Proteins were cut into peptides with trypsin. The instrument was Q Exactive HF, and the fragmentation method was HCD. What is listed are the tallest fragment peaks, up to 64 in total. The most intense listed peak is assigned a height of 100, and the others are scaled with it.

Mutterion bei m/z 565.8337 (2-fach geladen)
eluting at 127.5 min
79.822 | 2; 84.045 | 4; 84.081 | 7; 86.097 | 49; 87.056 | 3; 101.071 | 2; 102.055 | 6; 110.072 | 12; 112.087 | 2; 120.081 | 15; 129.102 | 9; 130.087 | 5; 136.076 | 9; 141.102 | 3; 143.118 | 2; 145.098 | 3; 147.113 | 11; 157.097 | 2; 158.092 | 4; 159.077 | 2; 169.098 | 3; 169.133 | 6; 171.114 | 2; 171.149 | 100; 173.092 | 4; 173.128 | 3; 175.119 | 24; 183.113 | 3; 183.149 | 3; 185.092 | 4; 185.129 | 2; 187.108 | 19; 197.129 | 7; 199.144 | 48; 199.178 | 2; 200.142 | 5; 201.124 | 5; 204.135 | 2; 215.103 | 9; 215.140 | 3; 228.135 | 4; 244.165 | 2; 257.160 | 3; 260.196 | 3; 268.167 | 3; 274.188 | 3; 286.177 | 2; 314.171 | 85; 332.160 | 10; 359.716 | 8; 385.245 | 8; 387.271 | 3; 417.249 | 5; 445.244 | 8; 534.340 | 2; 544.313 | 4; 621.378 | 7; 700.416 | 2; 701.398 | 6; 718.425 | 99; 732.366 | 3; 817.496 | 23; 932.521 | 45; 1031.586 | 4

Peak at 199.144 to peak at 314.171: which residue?
They sit 115.027 apart, and that matches aspartate (D) (residue mass 115.027).

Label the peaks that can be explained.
{"175.119": "y1 +R", "274.188": "y2 +V", "387.271": "y3 +I", "534.340": "y4 +F", "621.378": "y5 +S", "718.425": "y6 +P", "359.716": "y6++", "817.496": "y7 +V", "932.521": "y8 +D", "1031.586": "y9 +V", "199.144": "b2 +VV", "314.171": "b3 +D", "158.092": "y1-NH3", "257.160": "y2-NH3", "700.416": "y6-H2O", "701.398": "y6-NH3", "171.149": "a2", "286.177": "a3", "157.097": "internal-PS-CO", "169.133": "internal-VP-CO", "185.092": "internal-PS", "187.108": "internal-VD-CO", "197.129": "internal-VP", "215.103": "internal-VD", "332.160": "internal-PSF", "445.244": "internal-PSFI", "544.313": "internal-PSFIV", "86.097": "L/I immonium", "112.087": "R-NH3 immonium", "120.081": "F immonium"}

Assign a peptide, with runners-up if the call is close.
1. VVDVPSFIVR (confidence 99%)

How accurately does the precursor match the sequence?
The m/z should be 565.8320 in theory, so the error is +2.9 ppm.

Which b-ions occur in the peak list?
b2 and b3.